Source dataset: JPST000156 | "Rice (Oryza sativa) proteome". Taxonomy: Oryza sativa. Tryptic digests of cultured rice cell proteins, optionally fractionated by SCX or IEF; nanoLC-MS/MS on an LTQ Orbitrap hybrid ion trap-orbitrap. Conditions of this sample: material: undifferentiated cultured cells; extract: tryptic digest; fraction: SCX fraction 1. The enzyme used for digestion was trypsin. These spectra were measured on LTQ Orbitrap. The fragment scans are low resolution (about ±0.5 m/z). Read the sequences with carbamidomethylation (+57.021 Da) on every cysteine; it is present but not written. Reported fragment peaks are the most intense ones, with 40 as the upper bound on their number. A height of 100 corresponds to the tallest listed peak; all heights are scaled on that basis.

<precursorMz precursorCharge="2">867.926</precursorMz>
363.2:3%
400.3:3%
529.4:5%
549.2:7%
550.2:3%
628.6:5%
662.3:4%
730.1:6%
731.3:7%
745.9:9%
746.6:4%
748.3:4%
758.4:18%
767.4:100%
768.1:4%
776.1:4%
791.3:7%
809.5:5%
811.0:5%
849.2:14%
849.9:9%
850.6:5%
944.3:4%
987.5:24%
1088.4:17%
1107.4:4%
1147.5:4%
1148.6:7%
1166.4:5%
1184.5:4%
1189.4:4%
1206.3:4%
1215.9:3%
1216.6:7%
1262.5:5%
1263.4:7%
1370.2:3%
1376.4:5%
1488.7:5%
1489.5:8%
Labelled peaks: 400.3 -> y3; 529.4 -> y4; 628.6 -> y5; 791.3 -> y6; 987.5 -> y8; 1088.4 -> y9; 1216.6 -> y10; 767.4 -> y13^2; 811.0 -> y14^2; 748.3 -> b7; 944.3 -> b9; 1107.4 -> b10; 758.4 -> y13-18^2; 731.3 -> b7-17
Rank 1: NSPGYQTPVYVEQPR, confident
Modified residues: none
Molecular formula: C77H115N21O25
Matched intensity: 60%